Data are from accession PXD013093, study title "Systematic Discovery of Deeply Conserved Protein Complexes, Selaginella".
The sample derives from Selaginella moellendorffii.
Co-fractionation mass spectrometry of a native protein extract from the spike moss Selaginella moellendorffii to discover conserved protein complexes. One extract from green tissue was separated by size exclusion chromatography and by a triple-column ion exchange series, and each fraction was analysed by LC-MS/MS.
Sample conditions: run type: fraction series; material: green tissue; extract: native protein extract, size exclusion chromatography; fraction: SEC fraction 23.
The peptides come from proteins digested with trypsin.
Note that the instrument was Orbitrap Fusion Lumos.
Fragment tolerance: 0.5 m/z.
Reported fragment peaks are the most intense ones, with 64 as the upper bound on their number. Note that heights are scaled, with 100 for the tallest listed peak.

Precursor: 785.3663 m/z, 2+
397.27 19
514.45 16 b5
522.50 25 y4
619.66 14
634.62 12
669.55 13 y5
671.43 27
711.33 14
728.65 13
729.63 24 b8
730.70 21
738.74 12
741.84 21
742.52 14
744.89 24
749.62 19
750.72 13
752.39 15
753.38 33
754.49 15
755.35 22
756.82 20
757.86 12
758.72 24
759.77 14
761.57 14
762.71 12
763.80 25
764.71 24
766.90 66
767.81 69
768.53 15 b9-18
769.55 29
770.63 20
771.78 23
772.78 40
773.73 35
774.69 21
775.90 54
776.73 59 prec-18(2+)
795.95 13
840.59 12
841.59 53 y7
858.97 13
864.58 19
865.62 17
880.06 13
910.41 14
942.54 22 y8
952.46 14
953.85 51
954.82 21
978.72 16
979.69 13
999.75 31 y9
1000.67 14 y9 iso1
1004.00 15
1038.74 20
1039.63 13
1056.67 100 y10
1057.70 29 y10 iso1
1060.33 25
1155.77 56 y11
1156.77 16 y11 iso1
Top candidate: DISVVGGTGDFEM[+15.9949]AR
Confidence: almost certain
Could also be: none close
Modifications: oxidation on M13 | Formula: C65H104N18O25S | Matched intensity: 30% | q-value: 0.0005